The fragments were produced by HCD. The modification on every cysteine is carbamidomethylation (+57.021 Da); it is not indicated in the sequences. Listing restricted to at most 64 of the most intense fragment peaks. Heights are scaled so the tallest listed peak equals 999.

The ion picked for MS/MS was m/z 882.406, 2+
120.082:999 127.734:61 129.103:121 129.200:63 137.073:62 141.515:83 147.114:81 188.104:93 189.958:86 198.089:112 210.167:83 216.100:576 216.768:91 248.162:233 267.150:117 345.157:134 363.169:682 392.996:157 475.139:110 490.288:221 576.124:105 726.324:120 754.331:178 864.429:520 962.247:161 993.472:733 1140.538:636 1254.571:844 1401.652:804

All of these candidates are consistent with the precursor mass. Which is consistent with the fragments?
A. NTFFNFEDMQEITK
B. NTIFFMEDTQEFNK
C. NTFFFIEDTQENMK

The answer is A. b and y ions matched to peaks: 10 for A, 2 for B and 5 for C.

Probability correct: 99%
Fragment ions:
- 120.082: imm F
- 129.103: y1-H2O
- 147.114: y1
- 188.104: a2
- 198.089: b2-H2O
- 216.100: b2
- 248.162: y2
- 345.157: b3-H2O
- 363.169: b3
- 490.288: y4
- 754.331: b6-NH3
- 864.429: y7
- 993.472: y8
- 1140.538: y9
- 1254.571: y10
- 1401.652: y11